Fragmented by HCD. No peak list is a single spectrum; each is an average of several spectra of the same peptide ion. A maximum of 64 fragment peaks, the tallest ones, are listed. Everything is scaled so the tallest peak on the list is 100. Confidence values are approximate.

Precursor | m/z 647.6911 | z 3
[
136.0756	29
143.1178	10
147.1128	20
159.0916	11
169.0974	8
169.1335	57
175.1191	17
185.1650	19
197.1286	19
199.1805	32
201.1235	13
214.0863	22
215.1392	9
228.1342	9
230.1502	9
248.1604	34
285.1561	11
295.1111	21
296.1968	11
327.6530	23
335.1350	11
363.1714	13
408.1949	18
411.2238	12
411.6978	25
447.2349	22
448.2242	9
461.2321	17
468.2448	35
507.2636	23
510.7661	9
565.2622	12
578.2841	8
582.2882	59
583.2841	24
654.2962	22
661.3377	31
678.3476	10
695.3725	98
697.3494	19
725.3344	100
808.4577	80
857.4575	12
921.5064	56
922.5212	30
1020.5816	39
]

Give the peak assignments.
* 147.11 = y(1) +K
* 248.16 = y(2) +T
* 411.22 = y(3) +Y
* 468.24 = y(4) +G
* 582.29 = y(5) +N
* 695.37 = y(6) +I
* 808.46 = y(7) +L
* 295.11 = b(2) +FM[Oxidation]
* 408.19 = b(3) +L
* 507.26 = b(4) +V
* 654.30 = b(5) +M[Oxidation]
* 725.33 = b(6) +A
* 230.15 = y(2)-18
* 565.26 = y(5)-17
* 678.35 = y(6)-17
* 661.34 = b(6)-64
* 857.46 = b(8)-64
* 697.35 = a(6)
* 169.10 = internal AP
* 169.13 = internal PV-28
* 197.13 = internal PV
* 228.13 = internal IN
* 285.16 = internal ING
* 296.20 = internal PVV
* 335.14 = internal NGY
* 448.22 = internal INGY
* 136.08 = immonium Y
* 583.28 = y(5) iso1

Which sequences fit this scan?
FM[Oxidation]LVM[Oxidation]APVVLLINGYTK
Probability correct: 0.99
Not ruled out: -

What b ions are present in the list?
b2, b3, b4, b5 and b6.

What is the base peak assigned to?
The identity of the m/z 725.3344 peak is b(6): the first 6 residues (FMLVMA), charge 1+.

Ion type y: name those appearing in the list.
y1, y2, y3, y4, y5, y6 and y7.

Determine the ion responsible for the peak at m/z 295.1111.
It is b(2) at m/z 295.1111: the first 2 residues (FM), charge 1+.